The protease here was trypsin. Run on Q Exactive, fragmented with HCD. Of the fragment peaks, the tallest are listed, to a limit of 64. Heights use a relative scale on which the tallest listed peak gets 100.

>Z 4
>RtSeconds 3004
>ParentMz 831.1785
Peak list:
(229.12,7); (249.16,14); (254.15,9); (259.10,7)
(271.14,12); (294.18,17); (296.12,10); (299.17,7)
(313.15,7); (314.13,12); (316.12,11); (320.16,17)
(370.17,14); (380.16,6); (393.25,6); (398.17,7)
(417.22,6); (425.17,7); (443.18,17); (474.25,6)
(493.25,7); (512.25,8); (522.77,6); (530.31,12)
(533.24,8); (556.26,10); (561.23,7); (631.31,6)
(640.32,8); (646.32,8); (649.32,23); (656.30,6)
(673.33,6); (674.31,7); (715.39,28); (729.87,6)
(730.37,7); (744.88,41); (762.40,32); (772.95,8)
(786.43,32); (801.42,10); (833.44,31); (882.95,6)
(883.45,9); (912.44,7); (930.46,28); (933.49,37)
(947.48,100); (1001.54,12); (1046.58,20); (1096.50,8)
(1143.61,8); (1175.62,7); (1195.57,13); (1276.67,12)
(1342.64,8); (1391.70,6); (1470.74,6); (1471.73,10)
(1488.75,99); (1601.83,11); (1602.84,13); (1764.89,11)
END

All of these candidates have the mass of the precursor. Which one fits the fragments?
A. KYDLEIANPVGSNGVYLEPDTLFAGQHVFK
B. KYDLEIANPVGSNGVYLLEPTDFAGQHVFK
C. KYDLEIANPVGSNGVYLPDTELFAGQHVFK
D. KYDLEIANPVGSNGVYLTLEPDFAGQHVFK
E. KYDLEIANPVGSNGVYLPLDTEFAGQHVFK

C; KYDLEIANPVGSNGVYLPDTELFAGQHVFK.

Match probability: 99%
What each peak is:
internal DL 229.12
internal PVG 254.15
internal GSN 259.10
internal NGV 271.14
y2 294.18
internal PDT-H2O 296.12
internal IAN 299.17
internal PDT 314.13
internal GSNG 316.12
internal GVY 320.16
y3 393.25
b7 2+ 417.22
internal PDTE 443.18
b8 2+ 474.25
internal PVGSNG 512.25
b9 2+ 522.77
y4 530.31
internal PDTEL 556.26
b5-H2O 631.31
b5 649.32
y6 715.39
b14 2+ 729.87
b14 2+ isotope 730.37
y13 2+ 744.88
b6 762.40
y7 786.43
y14 2+ 801.42
b7 833.44
y15 2+ 882.95
y15 2+ isotope 883.45
b8-NH3 930.46
y8 933.49
b8 947.48
y9 1046.58
b10 1143.61
y10 1175.62
y11 1276.67
y12 1391.70
y13-H2O 1470.74
y13-NH3 1471.73
y13 1488.75
y14 1601.83
y14 isotope 1602.84
y15 1764.89